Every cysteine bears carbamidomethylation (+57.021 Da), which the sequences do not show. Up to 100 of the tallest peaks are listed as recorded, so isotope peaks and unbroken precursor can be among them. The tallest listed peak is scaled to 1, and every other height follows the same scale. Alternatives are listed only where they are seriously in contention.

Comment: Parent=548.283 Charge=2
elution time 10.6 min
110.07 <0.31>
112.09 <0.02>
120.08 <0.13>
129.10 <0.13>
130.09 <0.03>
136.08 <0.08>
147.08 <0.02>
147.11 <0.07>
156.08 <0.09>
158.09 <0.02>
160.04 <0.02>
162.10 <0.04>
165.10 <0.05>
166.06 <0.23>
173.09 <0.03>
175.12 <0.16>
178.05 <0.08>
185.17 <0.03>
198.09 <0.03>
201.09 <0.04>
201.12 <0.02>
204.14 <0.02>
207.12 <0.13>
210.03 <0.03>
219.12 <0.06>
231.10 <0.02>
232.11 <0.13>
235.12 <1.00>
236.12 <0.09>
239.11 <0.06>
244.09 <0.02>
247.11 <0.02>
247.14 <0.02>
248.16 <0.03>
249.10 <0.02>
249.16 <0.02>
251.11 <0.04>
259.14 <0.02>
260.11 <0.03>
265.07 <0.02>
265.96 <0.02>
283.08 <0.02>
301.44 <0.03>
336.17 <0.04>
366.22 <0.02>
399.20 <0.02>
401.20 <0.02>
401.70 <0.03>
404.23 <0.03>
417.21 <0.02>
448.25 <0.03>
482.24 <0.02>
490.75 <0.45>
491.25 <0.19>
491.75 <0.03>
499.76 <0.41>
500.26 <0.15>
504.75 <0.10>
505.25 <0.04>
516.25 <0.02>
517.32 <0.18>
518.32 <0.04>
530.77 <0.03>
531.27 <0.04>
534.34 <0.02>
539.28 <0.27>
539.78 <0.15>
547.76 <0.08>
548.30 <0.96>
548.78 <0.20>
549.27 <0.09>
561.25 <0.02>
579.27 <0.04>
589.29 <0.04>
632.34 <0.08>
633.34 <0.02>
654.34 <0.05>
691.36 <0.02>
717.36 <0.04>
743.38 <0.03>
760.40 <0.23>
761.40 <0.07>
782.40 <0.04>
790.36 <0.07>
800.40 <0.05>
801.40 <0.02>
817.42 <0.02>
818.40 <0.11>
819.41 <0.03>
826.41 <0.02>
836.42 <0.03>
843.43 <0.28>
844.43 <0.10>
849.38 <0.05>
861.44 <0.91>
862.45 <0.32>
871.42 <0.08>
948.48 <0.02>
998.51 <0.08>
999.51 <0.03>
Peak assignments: 175.12 (y(1)), 404.23 (y(3)), 517.32 (y(4)), 632.34 (y(5)), 760.40 (y(6)), 861.44 (y(7)), 998.51 (y(8)), 499.76 (y(8)(2+)), 235.12 (b(2)), 336.17 (b(3)), 158.09 (y(1)-NH3), 259.14 (y(2)-NH3), 843.43 (y(7)-H2O), 490.75 (y(8)-H2O(2+)), 561.25 (b(5)-H2O), 207.12 (a(2)), 539.28 (prec-H2O(2+)), 239.11 (int(HT)), 244.09 (int(QD)), 110.07 (Imm-H), 112.09 (Imm-R-NH3), 236.12 (b(2) iso1), 491.25 (y(8)-H2O(2+) iso1), 491.75 (y(8)-H2O(2+) iso2), 500.26 (y(8)(2+) iso1), 518.32 (y(4) iso1), 539.78 (prec-H2O(2+) iso1), 633.34 (y(5) iso1), 761.40 (y(6) iso1), 844.43 (y(7)-H2O iso1), 862.45 (y(7) iso1), 999.51 (y(8) iso1)
Top candidate: PHTQDLQTR
Estimated confidence: confident, 99%
Next best: none close
PTMs: none | Chemical formula: C45H74N16O16 | Protein: Apolipoprotein A-Ia (apoa1a, O42363) | Protein's organism: Danio rerio | Neutral mass: 1094.551 Da | Cleavage: one end was not made by the enzyme

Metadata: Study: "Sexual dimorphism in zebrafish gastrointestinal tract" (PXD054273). The material is from Danio rerio. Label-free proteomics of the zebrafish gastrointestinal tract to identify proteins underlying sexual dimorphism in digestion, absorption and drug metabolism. Sample details: material: gastrointestinal tract. Protein digestion was performed with trypsin. For these measurements the instrument was Q Exactive HF and fragmentation was done by HCD.